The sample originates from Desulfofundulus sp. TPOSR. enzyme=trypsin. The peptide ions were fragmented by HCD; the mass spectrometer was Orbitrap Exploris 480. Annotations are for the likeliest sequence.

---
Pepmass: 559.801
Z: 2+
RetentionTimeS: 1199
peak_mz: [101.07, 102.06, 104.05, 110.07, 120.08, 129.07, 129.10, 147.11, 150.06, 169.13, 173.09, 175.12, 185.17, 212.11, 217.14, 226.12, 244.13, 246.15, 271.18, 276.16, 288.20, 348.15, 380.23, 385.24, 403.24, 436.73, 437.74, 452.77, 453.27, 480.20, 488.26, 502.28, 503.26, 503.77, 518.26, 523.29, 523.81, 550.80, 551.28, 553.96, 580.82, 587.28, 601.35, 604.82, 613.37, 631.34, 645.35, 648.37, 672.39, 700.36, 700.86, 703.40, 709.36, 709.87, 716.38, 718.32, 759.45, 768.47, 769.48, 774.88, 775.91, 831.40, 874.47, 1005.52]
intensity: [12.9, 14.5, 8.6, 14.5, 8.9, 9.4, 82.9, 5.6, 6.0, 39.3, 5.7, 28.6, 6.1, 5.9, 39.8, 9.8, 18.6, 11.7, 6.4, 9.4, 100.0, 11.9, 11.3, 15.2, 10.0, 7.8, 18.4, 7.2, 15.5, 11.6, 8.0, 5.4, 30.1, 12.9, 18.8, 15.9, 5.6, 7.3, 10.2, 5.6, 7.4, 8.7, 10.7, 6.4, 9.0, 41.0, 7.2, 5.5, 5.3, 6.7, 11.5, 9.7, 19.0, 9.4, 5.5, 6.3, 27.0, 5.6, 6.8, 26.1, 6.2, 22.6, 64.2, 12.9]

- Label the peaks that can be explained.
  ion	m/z
y1+ +R	175.12
y2+ +I	288.20
y3+ +D	403.24
y4+ +D	518.26
y5+ +L	631.34
y6+ +K	759.45
y6++	380.23
y7+ +D	874.47
y7++	437.74
y8+ +M	1005.52
y8++	503.26
b4+	488.26
b5+ +L	601.35
b6+ +D	716.38
b7+ +D	831.40
y2-NH3+	271.18
a2+	217.14
parent-H2O++	550.80
parent-NH3++	551.28
internal-DK	244.13
M immonium	104.05

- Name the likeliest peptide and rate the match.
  {"LMDKLDDIR": 0.99}

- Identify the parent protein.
  DNA helicase HerA, contains HAS-barrel and ATPase domains (SAMN02745219_03189, A0A1M6LMF1, Desulfofundulus thermosubterraneus), residues 172 to 180.

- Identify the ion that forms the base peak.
  Ion: y2+. m/z: 288.20. Corresponds to the last 2 residues (IR), charge 1+.

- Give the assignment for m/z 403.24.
  The signal at m/z 403.24 is annotated y3+: the last 3 residues (DIR), charge 1+.